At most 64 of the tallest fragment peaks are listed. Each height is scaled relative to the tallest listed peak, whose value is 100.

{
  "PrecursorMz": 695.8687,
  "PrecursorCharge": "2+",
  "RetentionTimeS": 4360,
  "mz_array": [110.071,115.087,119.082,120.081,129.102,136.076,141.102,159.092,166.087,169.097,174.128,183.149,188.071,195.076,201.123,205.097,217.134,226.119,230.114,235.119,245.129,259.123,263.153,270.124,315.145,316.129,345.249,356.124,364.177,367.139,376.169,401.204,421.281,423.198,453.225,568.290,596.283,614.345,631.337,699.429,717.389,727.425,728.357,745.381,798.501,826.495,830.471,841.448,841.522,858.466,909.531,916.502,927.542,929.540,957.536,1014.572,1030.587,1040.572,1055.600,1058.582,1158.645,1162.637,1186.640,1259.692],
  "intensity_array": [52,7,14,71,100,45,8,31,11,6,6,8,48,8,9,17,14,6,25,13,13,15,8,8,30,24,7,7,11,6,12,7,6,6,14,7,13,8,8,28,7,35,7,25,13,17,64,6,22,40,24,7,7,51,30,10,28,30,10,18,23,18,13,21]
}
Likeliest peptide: MPFVRNIVTQW (confidence 0.99)
Molecular formula: C65H99N17O15S
Error: +0.1 ppm
Matched intensity: 49%
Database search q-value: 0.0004
From protein: Tuftelin-interacting protein 11 (TFIP11, Q9UBB9)
Neutral mass: 1389.723 Da
Order not fixed by the main ion series: none
Peak assignments:
- 120.081: Imm-F
- 159.092: Imm-W
- 205.097: y1
- 315.145: y2-H2O
- 316.129: y2-NH3
- 376.169: b3
- 614.345: internal PFVRN
- 631.337: b5
- 717.389: a6
- 727.425: internal PFVRNI
- 728.357: b6-NH3
- 745.381: b6
- 830.471: a7
- 858.466: b7
- 916.502: y7
- 929.540: a8
- 957.536: b8
- 1030.587: a9
- 1040.572: b9-H2O
- 1058.582: b9
- 1158.645: a10
- 1162.637: y9
- 1186.640: b10
- 1259.692: y10

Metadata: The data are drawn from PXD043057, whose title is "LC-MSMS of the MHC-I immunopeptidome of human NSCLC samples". Species of origin: Homo sapiens. Recorded for this sample: material: lung tumor tissue; clinical group: non-small cell lung carcinoma; extract: MHC class I immunoprecipitation (W6/32), eluted peptides. No protease was used to prepare these peptides. Spectra from orbitrap.